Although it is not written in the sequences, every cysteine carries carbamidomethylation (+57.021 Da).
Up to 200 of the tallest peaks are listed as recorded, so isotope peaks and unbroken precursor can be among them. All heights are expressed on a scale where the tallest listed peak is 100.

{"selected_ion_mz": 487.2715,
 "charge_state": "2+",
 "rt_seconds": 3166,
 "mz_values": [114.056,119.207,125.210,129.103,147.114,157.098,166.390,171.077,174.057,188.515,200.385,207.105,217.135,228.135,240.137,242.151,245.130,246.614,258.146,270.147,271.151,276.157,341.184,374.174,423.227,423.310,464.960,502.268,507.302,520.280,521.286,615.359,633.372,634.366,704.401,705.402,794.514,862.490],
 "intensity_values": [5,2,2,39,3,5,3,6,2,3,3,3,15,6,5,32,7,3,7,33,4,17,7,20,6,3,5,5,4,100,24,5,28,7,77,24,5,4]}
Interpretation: [+42.0106]-AGVALPFEK
Est. probability: 99%
Other possibilities: none in contention
Elemental formula: C46H72N10O13
Monoisotopic mass: 972.5280 Da
Explained intensity: 85%
Backbone bonds with an ion: 8 of 8
Neutral mass: 972.528 Da
Peak identities:
b1: 114.056
y1-H2O: 129.103
y1: 147.114
internal GV: 157.098
b2: 171.077
internal PF-CO: 217.135
internal GVA: 228.135
a3: 242.151
internal PF: 245.130
y2-H2O: 258.146
b3: 270.147
b3 isotope: 271.151
y2: 276.157
b4: 341.184
internal PFE: 374.174
y3: 423.227
y4-H2O: 502.268
y4: 520.280
y4 isotope: 521.286
y5-H2O: 615.359
y6: 704.401
y6 isotope: 705.402

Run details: Sample source (organism): Homo sapiens. Digestion protease: trypsin. MS2 fragmentation method: HCD.